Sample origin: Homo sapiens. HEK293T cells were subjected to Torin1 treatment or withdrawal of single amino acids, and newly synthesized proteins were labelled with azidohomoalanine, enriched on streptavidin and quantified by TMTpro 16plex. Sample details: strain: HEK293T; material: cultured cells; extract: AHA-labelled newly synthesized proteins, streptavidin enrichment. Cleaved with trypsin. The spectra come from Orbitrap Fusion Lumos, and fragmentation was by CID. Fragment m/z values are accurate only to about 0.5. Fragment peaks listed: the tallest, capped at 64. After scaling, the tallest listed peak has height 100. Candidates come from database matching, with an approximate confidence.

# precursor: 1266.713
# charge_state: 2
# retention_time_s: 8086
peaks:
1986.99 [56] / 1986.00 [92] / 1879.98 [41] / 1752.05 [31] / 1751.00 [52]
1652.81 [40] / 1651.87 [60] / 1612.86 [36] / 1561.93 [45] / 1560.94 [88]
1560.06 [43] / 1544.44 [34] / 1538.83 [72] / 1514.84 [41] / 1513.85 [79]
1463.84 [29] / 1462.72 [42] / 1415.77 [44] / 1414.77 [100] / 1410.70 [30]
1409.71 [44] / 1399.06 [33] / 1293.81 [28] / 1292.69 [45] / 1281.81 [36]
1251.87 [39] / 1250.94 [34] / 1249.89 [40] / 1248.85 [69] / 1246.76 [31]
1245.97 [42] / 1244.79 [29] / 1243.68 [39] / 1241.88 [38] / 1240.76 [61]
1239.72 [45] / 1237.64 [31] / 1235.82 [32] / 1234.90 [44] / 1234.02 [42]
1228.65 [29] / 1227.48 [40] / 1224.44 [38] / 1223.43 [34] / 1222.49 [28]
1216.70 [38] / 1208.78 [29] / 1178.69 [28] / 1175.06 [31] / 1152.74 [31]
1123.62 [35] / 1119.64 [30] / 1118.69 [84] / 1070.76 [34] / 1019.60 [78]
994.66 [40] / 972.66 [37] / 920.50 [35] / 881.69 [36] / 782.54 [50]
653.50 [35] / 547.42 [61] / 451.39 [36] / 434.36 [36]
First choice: (+304.21)-ELPEFVVYQEIVETTK(+304.21)
Assignment confidence: 0.90
Formula: C105[13C]14H188N20[15N]4O35
Calculated mass: 2531.4020 Da
Backbone bonds with an ion: 12 of 15
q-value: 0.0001
Protein: Probable ATP-dependent RNA helicase DHX37 (DHX37, Q8IY37)
Observed mass: 2531.411 Da
Peak assignments:
ion	m/z
b1	434.36
y1	451.39
b2	547.42
y3	653.50
y4	782.54
y5	881.69
b5	920.50
y6	994.66
b6	1019.60
b7	1118.69
b7 isotope	1119.64
y7	1123.62
y8	1251.87
b8	1281.81
b9	1409.71
b9 isotope	1410.70
y9	1414.77
y9 isotope	1415.77
y10	1513.85
y10 isotope	1514.84
b10	1538.83
y11	1612.86
b11	1651.87
b11 isotope	1652.81
b12	1751.00
b12 isotope	1752.05
b13	1879.98
y14	1986.00
y14 isotope	1986.99